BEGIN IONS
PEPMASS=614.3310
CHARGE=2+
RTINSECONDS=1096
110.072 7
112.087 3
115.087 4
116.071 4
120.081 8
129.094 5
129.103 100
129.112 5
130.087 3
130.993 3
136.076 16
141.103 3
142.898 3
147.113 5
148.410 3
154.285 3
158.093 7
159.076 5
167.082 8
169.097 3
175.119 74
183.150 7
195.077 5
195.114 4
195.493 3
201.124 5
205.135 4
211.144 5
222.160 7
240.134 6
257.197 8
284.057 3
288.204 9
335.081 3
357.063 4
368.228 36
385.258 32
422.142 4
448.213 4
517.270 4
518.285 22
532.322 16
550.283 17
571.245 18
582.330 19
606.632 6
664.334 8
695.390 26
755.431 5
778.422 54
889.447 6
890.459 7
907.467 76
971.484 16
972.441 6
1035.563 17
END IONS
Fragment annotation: 175.12: y1, 288.20: y2, 385.26: y3, 532.32: y4, 695.39: y5, 971.48: y7, 550.28: y8^2, 257.20: b2, 158.09: y1-17, 778.42: y6-64, 907.47: y7-64, 1035.56: y8-64, 518.29: y8-64^2, 368.23: b3-18, 582.33: parent-64^2, 112.09: imm(R-17), 120.08: imm(F), 129.11: imm(R), 136.08: imm(Y)
First choice: KKEM(+15.99)YFPIR
How sure: 99%
Formula: C57H90N14O14S
Error: -0.6 ppm
Share of listed intensity explained: 62%
Neutral mass: 1226.647 Da
Order not shown by the fragments: E3-M4

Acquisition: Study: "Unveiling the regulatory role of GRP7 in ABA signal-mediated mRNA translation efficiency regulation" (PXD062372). Source organism: Arabidopsis thaliana. Recorded for this sample: material: seedlings, 3 days old; strain: Col-0; genotype: pACTIN2::FLAG-eL18y transgenic; extract: anti-FLAG immunoprecipitate; method: in-gel digest, nanoLC-MS/MS Q Exactive. The proteins were cleaved with trypsin. The spectra were recorded with HCD fragmentation.